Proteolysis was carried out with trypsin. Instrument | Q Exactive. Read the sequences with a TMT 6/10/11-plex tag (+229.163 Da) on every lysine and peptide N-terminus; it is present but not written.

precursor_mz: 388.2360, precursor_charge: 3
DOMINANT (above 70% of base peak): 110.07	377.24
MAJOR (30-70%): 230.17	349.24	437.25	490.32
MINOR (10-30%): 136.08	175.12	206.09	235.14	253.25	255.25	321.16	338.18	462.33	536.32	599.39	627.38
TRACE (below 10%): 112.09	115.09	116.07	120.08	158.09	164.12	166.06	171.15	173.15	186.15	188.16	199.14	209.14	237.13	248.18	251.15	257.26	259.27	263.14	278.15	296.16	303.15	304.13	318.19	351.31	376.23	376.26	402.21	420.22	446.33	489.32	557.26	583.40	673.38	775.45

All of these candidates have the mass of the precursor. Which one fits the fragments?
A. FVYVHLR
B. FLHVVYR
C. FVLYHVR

Candidate B, FLHVVYR. The b and y ions that match come to 2 for A, 8 for B and 2 for C.

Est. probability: 99%
Peaks accounted for: immonium H at 110.07, b1 at 377.24, b2 at 490.32, tag ion at 230.17, y3 at 437.25, a1 at 349.24, y1 at 175.12, y4 at 536.32, y2-NH3 at 321.16, immonium Y at 136.08, a2 at 462.33, y2 at 338.18, b3 at 627.38, a3 at 599.39, internal VY-CO at 235.14, y1-NH3 at 158.09, internal VV-CO at 171.15, immonium F at 120.08, y5 at 673.38, internal HV-CO at 209.14, internal VV at 199.14, y3-NH3 at 420.22, internal HV at 237.13, internal VY at 263.14, immonium R-NH3 at 112.09, internal LH at 251.15